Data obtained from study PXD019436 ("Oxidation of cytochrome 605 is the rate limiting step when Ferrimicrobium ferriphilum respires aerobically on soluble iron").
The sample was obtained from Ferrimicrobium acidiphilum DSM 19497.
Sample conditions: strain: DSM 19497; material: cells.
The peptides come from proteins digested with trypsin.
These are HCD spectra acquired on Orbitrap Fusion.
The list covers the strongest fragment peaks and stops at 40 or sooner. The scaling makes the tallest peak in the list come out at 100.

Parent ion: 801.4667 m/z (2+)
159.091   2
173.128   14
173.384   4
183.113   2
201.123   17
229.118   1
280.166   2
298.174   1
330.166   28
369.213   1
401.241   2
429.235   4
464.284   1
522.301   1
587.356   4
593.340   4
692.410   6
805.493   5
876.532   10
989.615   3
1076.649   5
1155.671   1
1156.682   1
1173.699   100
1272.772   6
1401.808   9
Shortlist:
- TVEVPSIALVAAYLR	near certain
Modifications: none
Elemental formula: C74H124N18O21
Monoisotopic mass: 1600.9188 Da
Precursor error: +0.0 ppm
Share of listed intensity explained: 97%
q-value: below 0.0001
Protein match: Inner membrane protein YhaI (yhaI, A0A0D8FU62)
Organism: Ferrimicrobium acidiphilum
Precursor neutral mass: 1600.919 Da
Annotation:
159.091   2 [none]
173.128   14 [a2]
173.384   4 [none]
183.113   2 [b2-H2O]
201.123   17 [b2]
229.118   1 [int. VE]
280.166   2 [int. PSI-H2O]
298.174   1 [int. PSI]
330.166   28 [b3]
369.213   1 [int. PSIA]
401.241   2 [a4]
429.235   4 [b4]
464.284   1 [none]
522.301   1 [y4]
587.356   4 [y11++]
593.340   4 [y5]
692.410   6 [y6]
805.493   5 [y7]
876.532   10 [y8]
989.615   3 [y9]
1076.649   5 [y10]
1155.671   1 [none]
1156.682   1 [y11-NH3]
1173.699   100 [y11]
1272.772   6 [y12]
1401.808   9 [y13]